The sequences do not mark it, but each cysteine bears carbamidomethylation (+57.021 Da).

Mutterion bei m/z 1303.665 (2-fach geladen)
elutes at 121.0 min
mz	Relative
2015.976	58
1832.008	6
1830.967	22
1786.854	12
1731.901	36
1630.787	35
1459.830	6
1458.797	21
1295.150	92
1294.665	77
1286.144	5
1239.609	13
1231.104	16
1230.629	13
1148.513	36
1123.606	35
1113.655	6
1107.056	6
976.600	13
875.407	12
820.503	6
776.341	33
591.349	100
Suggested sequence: STGDKTADVTGDLTMHGVTKPVTFK
ID confidence: 90%
Modified residues: none
Elemental formula: C112H184N30O39S
Theoretical neutral mass: 2605.3058 Da
Backbone bonds with an ion: 9 of 24
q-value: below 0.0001
Protein's organism: Pseudomonas putida
Matched peaks:
* 591.349 = y(5)
* 776.341 = b(8)
* 820.503 = y(7)
* 875.407 = b(9)
* 976.600 = y(9)
* 1113.655 = y(10)
* 1123.606 = y(21)^2
* 1148.513 = b(12)
* 1230.629 = b(24)^2
* 1294.665 = precursor-H2O^2
* 1295.150 = precursor-NH3^2
* 1458.797 = y(13)
* 1731.901 = y(16)
* 1786.854 = b(18)
* 1830.967 = y(17)
* 2015.976 = b(20)

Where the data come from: Sample origin: Pseudomonas putida KT2440. Cells grown in M9 glucose + casamino acids to mid-log (OD580 ~1.0); whole-cell proteome trypsin digested; label-free LC-MS/MS on Agilent 1200 nanoLC with LTQ Orbitrap XL; MaxQuant/Perseus quantification. The sample: strain: PaW85 (KT2440 isogenic); material: whole cells; genotype: wild type; medium: M9 glucose + casamino acids; time: mid-log phase. Protein cleavage by trypsin. The measurements were made on LTQ Orbitrap XL.